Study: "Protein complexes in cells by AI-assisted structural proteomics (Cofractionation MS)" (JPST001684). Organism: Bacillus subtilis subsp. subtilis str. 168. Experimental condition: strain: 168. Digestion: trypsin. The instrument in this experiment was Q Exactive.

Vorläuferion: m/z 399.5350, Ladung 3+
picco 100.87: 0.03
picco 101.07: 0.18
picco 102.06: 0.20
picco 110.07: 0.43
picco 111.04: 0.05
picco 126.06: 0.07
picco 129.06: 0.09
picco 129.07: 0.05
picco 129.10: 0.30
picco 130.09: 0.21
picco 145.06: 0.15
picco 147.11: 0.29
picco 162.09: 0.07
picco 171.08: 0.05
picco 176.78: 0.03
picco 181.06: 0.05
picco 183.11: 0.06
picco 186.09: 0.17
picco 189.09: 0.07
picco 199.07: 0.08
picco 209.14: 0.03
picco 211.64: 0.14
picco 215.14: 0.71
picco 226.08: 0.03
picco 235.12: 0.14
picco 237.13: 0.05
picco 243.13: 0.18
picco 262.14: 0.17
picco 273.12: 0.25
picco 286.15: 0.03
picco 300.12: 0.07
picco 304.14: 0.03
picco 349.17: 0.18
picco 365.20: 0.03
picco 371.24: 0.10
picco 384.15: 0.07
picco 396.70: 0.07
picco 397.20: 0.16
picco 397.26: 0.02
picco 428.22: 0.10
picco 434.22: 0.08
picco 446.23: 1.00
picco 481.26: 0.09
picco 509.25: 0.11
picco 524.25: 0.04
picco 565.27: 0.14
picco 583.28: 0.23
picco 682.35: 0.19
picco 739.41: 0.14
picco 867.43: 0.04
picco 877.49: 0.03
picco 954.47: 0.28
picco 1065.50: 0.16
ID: LESGQVHPSDK [secure]
Modifications: none
Elemental formula: C50H81N15O19
Monoisotopic mass: 1195.5833 Da
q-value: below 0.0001
Protein: tRNA-2-methylthio-N(6)-dimethylallyladenosine synthase (miaB, O31778)
Organism: Bacillus subtilis
Observed mass: 1195.583 Da
Ions assigned: imm(Q) (101.07) | imm(E) (102.06) | imm(H) (110.07) | y1-H2O (129.10) | y1-NH3 (130.09) | internal-SG (145.06) | y1 (147.11) | internal-GQ (186.09) | a2 (215.14) | internal-HP (235.12) | b2 (243.13) | y2 (262.14) | internal-SGQ (273.12) | internal-PSD (300.12) | y3 (349.17) | internal-QVH (365.20) | y7-H2O++ (396.70) | y7-NH3++ (397.20) | y4-H2O (428.22) | y8++ (434.22) | y4 (446.23) | y5-H2O (565.27) | y5 (583.28) | y6 (682.35) | y8 (867.43) | y9 (954.47) | y10-H2O (1065.50)